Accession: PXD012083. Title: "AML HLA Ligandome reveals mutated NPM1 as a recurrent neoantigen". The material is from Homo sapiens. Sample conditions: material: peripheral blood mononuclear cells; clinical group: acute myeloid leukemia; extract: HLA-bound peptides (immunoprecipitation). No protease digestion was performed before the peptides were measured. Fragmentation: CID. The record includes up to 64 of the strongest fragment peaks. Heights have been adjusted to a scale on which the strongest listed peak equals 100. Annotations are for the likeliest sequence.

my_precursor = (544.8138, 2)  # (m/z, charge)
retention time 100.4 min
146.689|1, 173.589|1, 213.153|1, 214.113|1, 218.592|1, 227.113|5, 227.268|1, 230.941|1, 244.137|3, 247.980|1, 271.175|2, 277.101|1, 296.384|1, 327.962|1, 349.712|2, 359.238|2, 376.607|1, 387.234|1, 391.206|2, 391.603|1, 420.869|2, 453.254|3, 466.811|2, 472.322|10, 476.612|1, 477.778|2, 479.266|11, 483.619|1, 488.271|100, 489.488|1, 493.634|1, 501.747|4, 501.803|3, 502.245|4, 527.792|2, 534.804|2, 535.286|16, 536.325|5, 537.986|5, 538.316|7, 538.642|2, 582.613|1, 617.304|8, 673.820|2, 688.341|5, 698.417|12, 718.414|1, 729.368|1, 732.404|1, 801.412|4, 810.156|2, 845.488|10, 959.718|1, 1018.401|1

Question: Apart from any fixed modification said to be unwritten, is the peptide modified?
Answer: No reportable modification.

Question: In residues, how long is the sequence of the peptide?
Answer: The peptide has 9 residues.

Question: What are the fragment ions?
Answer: y4 at 472.32, y6 +PE at 698.42, y6(2+) at 349.71, y7 +F at 845.49, b2 +SR at 244.14, b3 +F at 391.21, b5 +PE at 617.30, b6 +A at 688.34, b7 +L at 801.41, b8(2+) +R at 479.27, y2-NH3 at 271.18, b2-NH3 at 227.11

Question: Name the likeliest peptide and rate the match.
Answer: SRFPEALRL
Probability correct: 0.99
Other possibilities: none in contention

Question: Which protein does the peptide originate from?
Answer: 26S proteasome non-ATPase regulatory subunit 2 (PSMD2, Q13200), residues 260 to 268.

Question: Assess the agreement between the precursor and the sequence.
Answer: The calculated m/z is 544.8142, so the error is -0.7 ppm.

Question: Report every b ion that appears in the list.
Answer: b2, b3, b5, b6, b7 and b8.

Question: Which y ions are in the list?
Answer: y4, y6 and y7.